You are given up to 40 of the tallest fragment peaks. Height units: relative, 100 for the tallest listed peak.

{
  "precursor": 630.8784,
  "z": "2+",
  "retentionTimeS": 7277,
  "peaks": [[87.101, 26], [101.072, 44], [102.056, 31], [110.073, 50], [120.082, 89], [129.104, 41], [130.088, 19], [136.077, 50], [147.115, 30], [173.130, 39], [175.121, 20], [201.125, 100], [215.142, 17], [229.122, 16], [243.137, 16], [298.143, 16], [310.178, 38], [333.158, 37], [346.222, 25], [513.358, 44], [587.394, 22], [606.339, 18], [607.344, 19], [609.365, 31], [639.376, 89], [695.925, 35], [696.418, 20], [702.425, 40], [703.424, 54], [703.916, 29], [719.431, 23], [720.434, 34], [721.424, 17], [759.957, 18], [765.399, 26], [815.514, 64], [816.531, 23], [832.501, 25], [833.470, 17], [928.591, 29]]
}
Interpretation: FGQILDILVSR
Certainty: very strong
Matched intensity: 25% | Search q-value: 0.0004 | Taxon: Homo sapiens | Residues the ladder does not order: F1-Q3, I7-S10
Assigned peaks: {"Imm-F": 120.08, "y_7": 815.51, "Imm-Q": 101.07, "y_6": 702.43, "b_3": 333.16, "y_8": 928.59, "y_5": 587.39, "y_1": 175.12}

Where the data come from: The specimen is from Homo sapiens. The sample was digested using trypsin. Setup: Q Exactive, HCD.